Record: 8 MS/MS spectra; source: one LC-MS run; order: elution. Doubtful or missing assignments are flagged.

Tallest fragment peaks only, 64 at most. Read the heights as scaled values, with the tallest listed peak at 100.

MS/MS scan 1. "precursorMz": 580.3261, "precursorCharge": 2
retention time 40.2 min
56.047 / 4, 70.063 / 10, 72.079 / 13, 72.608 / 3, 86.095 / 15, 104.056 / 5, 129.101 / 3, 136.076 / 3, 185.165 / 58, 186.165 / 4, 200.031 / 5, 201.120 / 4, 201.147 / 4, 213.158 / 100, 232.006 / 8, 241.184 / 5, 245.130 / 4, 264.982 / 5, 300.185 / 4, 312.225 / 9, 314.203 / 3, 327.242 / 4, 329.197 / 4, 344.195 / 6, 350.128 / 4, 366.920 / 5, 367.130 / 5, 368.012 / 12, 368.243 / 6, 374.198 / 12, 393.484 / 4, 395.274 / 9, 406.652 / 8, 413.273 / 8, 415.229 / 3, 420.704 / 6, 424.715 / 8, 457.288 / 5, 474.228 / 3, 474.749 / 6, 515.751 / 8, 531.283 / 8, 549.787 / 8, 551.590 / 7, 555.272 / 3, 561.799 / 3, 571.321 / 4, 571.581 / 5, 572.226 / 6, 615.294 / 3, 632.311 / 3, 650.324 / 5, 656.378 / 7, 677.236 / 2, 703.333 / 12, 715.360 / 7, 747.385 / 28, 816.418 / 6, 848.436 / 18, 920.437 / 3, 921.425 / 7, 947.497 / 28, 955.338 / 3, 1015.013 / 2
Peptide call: not identified
Neutral mass: 1158.638 Da

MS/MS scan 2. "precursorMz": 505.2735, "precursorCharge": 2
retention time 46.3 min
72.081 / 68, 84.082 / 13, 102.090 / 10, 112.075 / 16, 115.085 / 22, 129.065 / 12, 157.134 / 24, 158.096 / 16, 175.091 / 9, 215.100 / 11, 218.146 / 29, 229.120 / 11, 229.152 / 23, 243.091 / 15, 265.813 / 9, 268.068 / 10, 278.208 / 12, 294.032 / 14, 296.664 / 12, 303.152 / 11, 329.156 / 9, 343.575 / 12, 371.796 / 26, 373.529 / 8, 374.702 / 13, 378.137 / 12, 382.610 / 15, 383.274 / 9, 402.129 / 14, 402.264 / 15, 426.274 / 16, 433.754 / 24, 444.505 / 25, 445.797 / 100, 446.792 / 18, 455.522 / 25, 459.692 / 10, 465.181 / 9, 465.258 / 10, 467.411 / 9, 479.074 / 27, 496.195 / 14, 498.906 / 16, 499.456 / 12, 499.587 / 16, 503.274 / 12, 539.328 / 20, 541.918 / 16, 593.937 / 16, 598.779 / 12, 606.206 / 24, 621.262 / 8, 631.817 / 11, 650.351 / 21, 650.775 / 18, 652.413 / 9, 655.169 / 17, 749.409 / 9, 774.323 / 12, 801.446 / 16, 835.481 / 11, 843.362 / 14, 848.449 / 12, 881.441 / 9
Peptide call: [+27.9949]-DVDLHALAK - low
Neutral mass: 1008.532 Da
Matched peaks:
72.081 / 68 = immonium V, 84.082 / 13 = unassigned, 102.090 / 10 = unassigned, 112.075 / 16 = unassigned, 115.085 / 22 = unassigned, 129.065 / 12 = unassigned, 157.134 / 24 = unassigned, 158.096 / 16 = unassigned, 175.091 / 9 = unassigned, 215.100 / 11 = a2+, 218.146 / 29 = y2+, 229.120 / 11 = unassigned, 229.152 / 23 = unassigned, 243.091 / 15 = b2+, 265.813 / 9 = unassigned, 268.068 / 10 = unassigned, 278.208 / 12 = unassigned, 294.032 / 14 = unassigned, 296.664 / 12 = unassigned, 303.152 / 11 = unassigned, 329.156 / 9 = unassigned, 343.575 / 12 = unassigned, 371.796 / 26 = unassigned, 373.529 / 8 = unassigned, 374.702 / 13 = unassigned, 378.137 / 12 = unassigned, 382.610 / 15 = unassigned, 383.274 / 9 = unassigned, 402.129 / 14 = unassigned, 402.264 / 15 = y4+, 426.274 / 16 = unassigned, 433.754 / 24 = y8++, 444.505 / 25 = unassigned, 445.797 / 100 = unassigned, 446.792 / 18 = unassigned, 455.522 / 25 = unassigned, 459.692 / 10 = unassigned, 465.181 / 9 = unassigned, 465.258 / 10 = unassigned, 467.411 / 9 = unassigned, 479.074 / 27 = unassigned, 496.195 / 14 = unassigned, 498.906 / 16 = unassigned, 499.456 / 12 = unassigned, 499.587 / 16 = unassigned, 503.274 / 12 = unassigned, 539.328 / 20 = y5+, 541.918 / 16 = unassigned, 593.937 / 16 = unassigned, 598.779 / 12 = unassigned, 606.206 / 24 = unassigned, 621.262 / 8 = unassigned, 631.817 / 11 = unassigned, 650.351 / 21 = unassigned, 650.775 / 18 = unassigned, 652.413 / 9 = y6+, 655.169 / 17 = unassigned, 749.409 / 9 = y7-H2O+, 774.323 / 12 = unassigned, 801.446 / 16 = unassigned, 835.481 / 11 = unassigned, 843.362 / 14 = unassigned, 848.449 / 12 = unassigned, 881.441 / 9 = unassigned

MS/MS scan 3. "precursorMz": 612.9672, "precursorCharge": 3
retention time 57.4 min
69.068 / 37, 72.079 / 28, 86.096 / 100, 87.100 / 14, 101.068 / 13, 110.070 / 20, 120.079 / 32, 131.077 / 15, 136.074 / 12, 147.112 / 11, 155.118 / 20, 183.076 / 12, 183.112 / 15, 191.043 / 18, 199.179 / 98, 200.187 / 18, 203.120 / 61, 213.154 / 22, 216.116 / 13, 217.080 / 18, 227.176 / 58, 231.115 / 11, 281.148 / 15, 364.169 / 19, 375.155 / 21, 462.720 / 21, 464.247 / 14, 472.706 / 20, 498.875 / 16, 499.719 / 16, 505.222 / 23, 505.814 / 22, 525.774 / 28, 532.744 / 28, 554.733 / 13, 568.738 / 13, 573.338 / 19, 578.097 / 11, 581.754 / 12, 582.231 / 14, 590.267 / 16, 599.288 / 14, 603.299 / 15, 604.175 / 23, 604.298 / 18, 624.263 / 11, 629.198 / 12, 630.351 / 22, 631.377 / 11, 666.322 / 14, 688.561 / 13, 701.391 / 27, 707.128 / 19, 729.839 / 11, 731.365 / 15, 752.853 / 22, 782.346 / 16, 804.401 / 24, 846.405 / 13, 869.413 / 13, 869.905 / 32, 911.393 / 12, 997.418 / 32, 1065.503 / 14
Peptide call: VMLYHQGC[+57.0215]FAGGT[+27.9949]VLR - very low
Neutral mass: 1835.880 Da
Matched peaks:
69.068 / 37 = unassigned, 72.079 / 28 = immonium V, 86.096 / 100 = immonium L/I, 87.100 / 14 = immonium L/I iso1, 101.068 / 13 = unassigned, 110.070 / 20 = immonium H, 120.079 / 32 = immonium F, 131.077 / 15 = unassigned, 136.074 / 12 = immonium Y, 147.112 / 11 = unassigned, 155.118 / 20 = unassigned, 183.076 / 12 = unassigned, 183.112 / 15 = unassigned, 191.043 / 18 = unassigned, 199.179 / 98 = unassigned, 200.187 / 18 = unassigned, 203.120 / 61 = a2+, 213.154 / 22 = unassigned, 216.116 / 13 = unassigned, 217.080 / 18 = unassigned, 227.176 / 58 = unassigned, 231.115 / 11 = b2+, 281.148 / 15 = unassigned, 364.169 / 19 = unassigned, 375.155 / 21 = unassigned, 462.720 / 21 = unassigned, 464.247 / 14 = unassigned, 472.706 / 20 = unassigned, 498.875 / 16 = unassigned, 499.719 / 16 = unassigned, 505.222 / 23 = unassigned, 505.814 / 22 = unassigned, 525.774 / 28 = unassigned, 532.744 / 28 = unassigned, 554.733 / 13 = unassigned, 568.738 / 13 = unassigned, 573.338 / 19 = y5+, 578.097 / 11 = unassigned, 581.754 / 12 = unassigned, 582.231 / 14 = unassigned, 590.267 / 16 = unassigned, 599.288 / 14 = unassigned, 603.299 / 15 = unassigned, 604.175 / 23 = unassigned, 604.298 / 18 = unassigned, 624.263 / 11 = b11-NH3++, 629.198 / 12 = unassigned, 630.351 / 22 = y6+, 631.377 / 11 = unassigned, 666.322 / 14 = unassigned, 688.561 / 13 = unassigned, 701.391 / 27 = y7+, 707.128 / 19 = unassigned, 729.839 / 11 = unassigned, 731.365 / 15 = unassigned, 752.853 / 22 = unassigned, 782.346 / 16 = unassigned, 804.401 / 24 = unassigned, 846.405 / 13 = unassigned, 869.413 / 13 = y15++, 869.905 / 32 = unassigned, 911.393 / 12 = unassigned, 997.418 / 32 = unassigned, 1065.503 / 14 = y10+

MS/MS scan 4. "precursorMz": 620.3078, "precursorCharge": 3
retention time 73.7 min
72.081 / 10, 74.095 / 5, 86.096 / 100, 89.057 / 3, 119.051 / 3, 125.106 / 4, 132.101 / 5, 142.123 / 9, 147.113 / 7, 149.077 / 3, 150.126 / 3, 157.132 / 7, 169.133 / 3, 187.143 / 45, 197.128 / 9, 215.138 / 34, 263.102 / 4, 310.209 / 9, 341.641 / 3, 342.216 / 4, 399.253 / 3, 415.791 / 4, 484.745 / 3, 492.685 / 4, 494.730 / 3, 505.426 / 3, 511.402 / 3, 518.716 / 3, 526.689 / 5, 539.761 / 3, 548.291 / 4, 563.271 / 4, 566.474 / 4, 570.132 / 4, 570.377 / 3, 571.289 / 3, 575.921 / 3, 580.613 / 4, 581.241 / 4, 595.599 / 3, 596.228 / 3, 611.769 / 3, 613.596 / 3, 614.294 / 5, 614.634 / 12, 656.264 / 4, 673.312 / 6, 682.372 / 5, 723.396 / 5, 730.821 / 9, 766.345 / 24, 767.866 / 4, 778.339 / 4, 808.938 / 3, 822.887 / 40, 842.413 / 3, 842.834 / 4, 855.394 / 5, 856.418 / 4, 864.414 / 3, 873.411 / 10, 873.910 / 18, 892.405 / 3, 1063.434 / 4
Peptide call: unknown
Neutral mass: 1857.902 Da

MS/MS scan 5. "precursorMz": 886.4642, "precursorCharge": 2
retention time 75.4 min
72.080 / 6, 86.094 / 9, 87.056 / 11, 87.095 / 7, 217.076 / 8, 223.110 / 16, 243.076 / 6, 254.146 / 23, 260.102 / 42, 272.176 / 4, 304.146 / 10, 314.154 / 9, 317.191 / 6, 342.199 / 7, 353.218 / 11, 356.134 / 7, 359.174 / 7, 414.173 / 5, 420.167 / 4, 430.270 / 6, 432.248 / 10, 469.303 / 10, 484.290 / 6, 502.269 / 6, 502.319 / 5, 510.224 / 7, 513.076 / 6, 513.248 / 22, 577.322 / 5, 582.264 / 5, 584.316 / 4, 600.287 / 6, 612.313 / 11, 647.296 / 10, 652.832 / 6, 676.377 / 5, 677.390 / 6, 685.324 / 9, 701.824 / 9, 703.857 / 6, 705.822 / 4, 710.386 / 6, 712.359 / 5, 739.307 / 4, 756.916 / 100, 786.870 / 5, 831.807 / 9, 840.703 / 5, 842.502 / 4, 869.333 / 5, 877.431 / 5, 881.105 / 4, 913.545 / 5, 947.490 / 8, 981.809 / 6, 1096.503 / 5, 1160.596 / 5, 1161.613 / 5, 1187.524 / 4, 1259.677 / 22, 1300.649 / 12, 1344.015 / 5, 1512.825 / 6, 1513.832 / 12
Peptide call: VC[+57.0215]PGVVSC[+57.0215]ADILAIAAR - very high
Source protein: Peroxidase (L484_002213, W9QCN8)
Neutral mass: 1770.914 Da
Specificity: one end was not made by the enzyme
Matched peaks:
72.080 / 6 = immonium V, 86.094 / 9 = immonium L/I, 87.056 / 11 = unassigned, 87.095 / 7 = unassigned, 217.076 / 8 = unassigned, 223.110 / 16 = unassigned, 243.076 / 6 = unassigned, 254.146 / 23 = int(PGV), 260.102 / 42 = b2+, 272.176 / 4 = unassigned, 304.146 / 10 = unassigned, 314.154 / 9 = unassigned, 317.191 / 6 = y3+, 342.199 / 7 = int(DIL), 353.218 / 11 = int(PGVV), 356.134 / 7 = unassigned, 359.174 / 7 = unassigned, 414.173 / 5 = b4+, 420.167 / 4 = unassigned, 430.270 / 6 = y4+, 432.248 / 10 = unassigned, 469.303 / 10 = unassigned, 484.290 / 6 = y5-NH3+, 502.269 / 6 = unassigned, 502.319 / 5 = unassigned, 510.224 / 7 = unassigned, 513.076 / 6 = unassigned, 513.248 / 22 = b5+, 577.322 / 5 = unassigned, 582.264 / 5 = unassigned, 584.316 / 4 = a6+, 600.287 / 6 = unassigned, 612.313 / 11 = b6+, 647.296 / 10 = unassigned, 652.832 / 6 = unassigned, 676.377 / 5 = unassigned, 677.390 / 6 = unassigned, 685.324 / 9 = unassigned, 701.824 / 9 = unassigned, 703.857 / 6 = unassigned, 705.822 / 4 = unassigned, 710.386 / 6 = unassigned, 712.359 / 5 = unassigned, 739.307 / 4 = unassigned, 756.916 / 100 = y15++, 786.870 / 5 = unassigned, 831.807 / 9 = unassigned, 840.703 / 5 = unassigned, 842.502 / 4 = y8+, 869.333 / 5 = unassigned, 877.431 / 5 = unassigned, 881.105 / 4 = unassigned, 913.545 / 5 = y9+, 947.490 / 8 = unassigned, 981.809 / 6 = unassigned, 1096.503 / 5 = unassigned, 1160.596 / 5 = y11+, 1161.613 / 5 = unassigned, 1187.524 / 4 = unassigned, 1259.677 / 22 = y12+, 1300.649 / 12 = unassigned, 1344.015 / 5 = unassigned, 1512.825 / 6 = y15+, 1513.832 / 12 = unassigned

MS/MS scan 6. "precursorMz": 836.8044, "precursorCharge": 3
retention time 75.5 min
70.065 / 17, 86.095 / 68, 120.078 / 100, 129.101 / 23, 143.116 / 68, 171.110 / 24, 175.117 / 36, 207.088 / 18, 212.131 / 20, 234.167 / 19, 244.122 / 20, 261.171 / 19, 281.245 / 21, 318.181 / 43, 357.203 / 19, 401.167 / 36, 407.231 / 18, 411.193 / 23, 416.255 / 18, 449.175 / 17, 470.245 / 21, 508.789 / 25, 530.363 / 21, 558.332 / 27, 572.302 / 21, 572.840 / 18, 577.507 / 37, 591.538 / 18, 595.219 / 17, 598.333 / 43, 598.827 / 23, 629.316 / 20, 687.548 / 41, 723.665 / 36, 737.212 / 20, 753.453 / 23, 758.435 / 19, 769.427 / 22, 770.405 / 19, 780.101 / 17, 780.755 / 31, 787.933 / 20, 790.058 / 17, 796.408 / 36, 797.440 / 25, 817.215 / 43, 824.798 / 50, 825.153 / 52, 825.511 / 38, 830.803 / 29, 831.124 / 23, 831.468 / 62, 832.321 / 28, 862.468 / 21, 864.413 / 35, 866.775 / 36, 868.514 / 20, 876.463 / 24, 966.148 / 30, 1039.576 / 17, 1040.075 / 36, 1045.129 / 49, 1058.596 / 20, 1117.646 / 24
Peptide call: GLFIIDKEGVIQHSTVNNLAIGR[+14.0157] - very low
Neutral mass: 2507.391 Da
Matched peaks:
70.065 / 17 = unassigned, 86.095 / 68 = immonium L/I, 120.078 / 100 = immonium F, 129.101 / 23 = unassigned, 143.116 / 68 = a2+, 171.110 / 24 = b2+, 175.117 / 36 = unassigned, 207.088 / 18 = unassigned, 212.131 / 20 = unassigned, 234.167 / 19 = unassigned, 244.122 / 20 = unassigned, 261.171 / 19 = unassigned, 281.245 / 21 = unassigned, 318.181 / 43 = b3+, 357.203 / 19 = unassigned, 401.167 / 36 = unassigned, 407.231 / 18 = unassigned, 411.193 / 23 = unassigned, 416.255 / 18 = unassigned, 449.175 / 17 = unassigned, 470.245 / 21 = unassigned, 508.789 / 25 = unassigned, 530.363 / 21 = unassigned, 558.332 / 27 = unassigned, 572.302 / 21 = unassigned, 572.840 / 18 = unassigned, 577.507 / 37 = unassigned, 591.538 / 18 = unassigned, 595.219 / 17 = unassigned, 598.333 / 43 = y11++, 598.827 / 23 = unassigned, 629.316 / 20 = unassigned, 687.548 / 41 = unassigned, 723.665 / 36 = unassigned, 737.212 / 20 = unassigned, 753.453 / 23 = unassigned, 758.435 / 19 = unassigned, 769.427 / 22 = b14++, 770.405 / 19 = unassigned, 780.101 / 17 = y21+++, 780.755 / 31 = unassigned, 787.933 / 20 = y15-H2O++, 790.058 / 17 = unassigned, 796.408 / 36 = unassigned, 797.440 / 25 = unassigned, 817.215 / 43 = unassigned, 824.798 / 50 = unassigned, 825.153 / 52 = unassigned, 825.511 / 38 = unassigned, 830.803 / 29 = parent-H2O+++, 831.124 / 23 = parent-NH3+++, 831.468 / 62 = unassigned, 832.321 / 28 = unassigned, 862.468 / 21 = unassigned, 864.413 / 35 = unassigned, 866.775 / 36 = unassigned, 868.514 / 20 = unassigned, 876.463 / 24 = unassigned, 966.148 / 30 = unassigned, 1039.576 / 17 = y19++, 1040.075 / 36 = b19++, 1045.129 / 49 = unassigned, 1058.596 / 20 = y10+, 1117.646 / 24 = unassigned

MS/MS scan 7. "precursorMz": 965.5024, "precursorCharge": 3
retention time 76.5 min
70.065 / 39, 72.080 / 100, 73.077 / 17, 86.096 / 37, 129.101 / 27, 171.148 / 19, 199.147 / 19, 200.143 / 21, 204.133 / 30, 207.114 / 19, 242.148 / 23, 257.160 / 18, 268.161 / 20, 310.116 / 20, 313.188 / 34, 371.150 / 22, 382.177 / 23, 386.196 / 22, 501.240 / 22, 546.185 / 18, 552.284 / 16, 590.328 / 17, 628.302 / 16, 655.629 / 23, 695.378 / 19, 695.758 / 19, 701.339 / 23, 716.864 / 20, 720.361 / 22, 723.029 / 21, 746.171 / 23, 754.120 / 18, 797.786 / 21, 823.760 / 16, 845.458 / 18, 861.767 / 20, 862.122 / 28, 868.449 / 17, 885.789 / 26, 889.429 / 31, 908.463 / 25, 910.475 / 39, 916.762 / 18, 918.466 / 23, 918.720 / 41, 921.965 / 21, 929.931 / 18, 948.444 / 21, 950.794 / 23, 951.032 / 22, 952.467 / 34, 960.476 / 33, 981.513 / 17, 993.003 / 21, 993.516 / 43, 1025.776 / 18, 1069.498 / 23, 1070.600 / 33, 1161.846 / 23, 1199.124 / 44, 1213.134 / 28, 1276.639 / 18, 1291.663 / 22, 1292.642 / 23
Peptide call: unidentified
Neutral mass: 2893.485 Da

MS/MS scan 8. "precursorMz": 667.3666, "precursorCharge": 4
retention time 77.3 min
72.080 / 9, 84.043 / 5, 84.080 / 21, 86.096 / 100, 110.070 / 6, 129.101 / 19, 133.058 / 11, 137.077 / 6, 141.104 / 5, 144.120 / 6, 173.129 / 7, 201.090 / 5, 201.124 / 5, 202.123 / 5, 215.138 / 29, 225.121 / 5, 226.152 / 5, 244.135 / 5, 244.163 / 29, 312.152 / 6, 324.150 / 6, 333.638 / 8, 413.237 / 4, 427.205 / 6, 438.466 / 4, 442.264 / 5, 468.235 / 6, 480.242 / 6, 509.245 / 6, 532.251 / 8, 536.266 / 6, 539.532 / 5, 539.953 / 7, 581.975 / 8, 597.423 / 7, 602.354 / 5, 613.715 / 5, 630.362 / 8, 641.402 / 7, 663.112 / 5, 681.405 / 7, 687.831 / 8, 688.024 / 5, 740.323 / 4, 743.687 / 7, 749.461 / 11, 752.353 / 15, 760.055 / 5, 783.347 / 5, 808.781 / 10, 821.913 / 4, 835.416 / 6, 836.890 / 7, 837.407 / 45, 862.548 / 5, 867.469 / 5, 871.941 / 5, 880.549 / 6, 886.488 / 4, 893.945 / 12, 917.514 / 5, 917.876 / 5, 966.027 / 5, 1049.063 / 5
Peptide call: ELTVKPVILGLETDHSVVAEYEPK - high
Source protein: glutathione transferase (L484_009075, W9QWQ9)
Neutral mass: 2665.437 Da
Specificity: one end was not made by the enzyme
Matched peaks:
72.080 / 9 = immonium V, 84.043 / 5 = immonium E-H2O, 84.080 / 21 = immonium K-NH3, 86.096 / 100 = immonium L/I, 110.070 / 6 = immonium H, 129.101 / 19 = y1-H2O+, 133.058 / 11 = unassigned, 137.077 / 6 = unassigned, 141.104 / 5 = unassigned, 144.120 / 6 = unassigned, 173.129 / 7 = int(TV-CO), 201.090 / 5 = unassigned, 201.124 / 5 = int(TV), 202.123 / 5 = unassigned, 215.138 / 29 = a2+, 225.121 / 5 = b2-H2O+, 226.152 / 5 = unassigned, 244.135 / 5 = unassigned, 244.163 / 29 = y2+, 312.152 / 6 = unassigned, 324.150 / 6 = y5-H2O++, 333.638 / 8 = unassigned, 413.237 / 4 = int(LGLE), 427.205 / 6 = unassigned, 438.466 / 4 = unassigned, 442.264 / 5 = unassigned, 468.235 / 6 = unassigned, 480.242 / 6 = unassigned, 509.245 / 6 = unassigned, 532.251 / 8 = unassigned, 536.266 / 6 = y4+, 539.532 / 5 = unassigned, 539.953 / 7 = unassigned, 581.975 / 8 = unassigned, 597.423 / 7 = unassigned, 602.354 / 5 = unassigned, 613.715 / 5 = unassigned, 630.362 / 8 = unassigned, 641.402 / 7 = unassigned, 663.112 / 5 = parent-NH3++++, 681.405 / 7 = unassigned, 687.831 / 8 = y12++, 688.024 / 5 = unassigned, 740.323 / 4 = unassigned, 743.687 / 7 = unassigned, 749.461 / 11 = b7-H2O+, 752.353 / 15 = y13++, 760.055 / 5 = unassigned, 783.347 / 5 = unassigned, 808.781 / 10 = y22+++, 821.913 / 4 = unassigned, 835.416 / 6 = y7+, 836.890 / 7 = unassigned, 837.407 / 45 = y15++, 862.548 / 5 = b8-H2O+, 867.469 / 5 = unassigned, 871.941 / 5 = unassigned, 880.549 / 6 = b8+, 886.488 / 4 = unassigned, 893.945 / 12 = y16++, 917.514 / 5 = unassigned, 917.876 / 5 = unassigned, 966.027 / 5 = unassigned, 1049.063 / 5 = unassigned

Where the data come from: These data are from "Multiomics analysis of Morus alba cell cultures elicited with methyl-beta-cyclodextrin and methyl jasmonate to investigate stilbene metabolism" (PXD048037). Derived from Morus alba. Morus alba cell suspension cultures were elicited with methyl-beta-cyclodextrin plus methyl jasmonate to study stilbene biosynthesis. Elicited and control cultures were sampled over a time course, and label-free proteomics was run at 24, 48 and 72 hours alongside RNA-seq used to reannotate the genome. The sample: material: suspension culture cells; extract: total protein, phenol extraction, tryptic digest; time: 72 h. Proteolysis: trypsin. These are CID spectra acquired on 6550 iFunnel Q-TOF LC/MS.